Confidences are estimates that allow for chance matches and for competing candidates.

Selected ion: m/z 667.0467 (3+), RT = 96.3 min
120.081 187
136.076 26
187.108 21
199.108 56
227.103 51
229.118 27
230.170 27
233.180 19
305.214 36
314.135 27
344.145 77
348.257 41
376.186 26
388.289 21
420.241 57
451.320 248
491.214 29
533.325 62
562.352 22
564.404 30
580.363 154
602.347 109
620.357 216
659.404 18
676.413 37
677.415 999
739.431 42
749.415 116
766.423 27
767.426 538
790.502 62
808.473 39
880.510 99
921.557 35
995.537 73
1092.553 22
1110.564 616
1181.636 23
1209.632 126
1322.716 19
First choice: [TMTpro]-DLSFLDDVIPEK[TMTpro], high, 99%
Modifications: a TMTpro tag on the N-terminus and a TMTpro tag on K12
Formula: C79[13C]14H149N15[15N]4O28
Calculated mass: 1998.1171 Da
Precursor error: +0.6 ppm
Explained intensity: 92%
Bond coverage: 11 of 11
Specificity: one end was not made by the enzyme
Order not shown by the fragments: none
Fragment assignments: 120.081 (immonium F) | 199.108 (int PE-CO) | 227.103 (int PE) | 229.118 (int LD) | 305.214 (tag ion) | 344.145 (int LDD) | 376.186 (int FLD) | 420.241 (b1) | 451.320 (y1) | 491.214 (int FLDD) | 533.325 (b2) | 562.352 (y2-H2O) | 580.363 (y2) | 602.347 (b3-H2O) | 620.357 (b3) | 659.404 (y3-H2O) | 677.415 (y3) | 739.431 (a4) | 749.415 (b4-H2O) | 767.426 (b4) | 790.502 (y4) | 880.510 (b5) | 995.537 (b6) | 1092.553 (b7-H2O) | 1110.564 (b7) | 1181.636 (a8) | 1209.632 (b8) | 1322.716 (b9)

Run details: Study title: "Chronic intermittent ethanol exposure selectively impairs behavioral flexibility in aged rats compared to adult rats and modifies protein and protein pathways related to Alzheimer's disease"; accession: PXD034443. Material from Rattus norvegicus was analysed. Conditions of this sample: material: hippocampus; time: aged (70 weeks old at start); tmt mix: ethanol gavage and water gavage rats; fraction: 1. Digest: trypsin. Instrument | Q Exactive HF.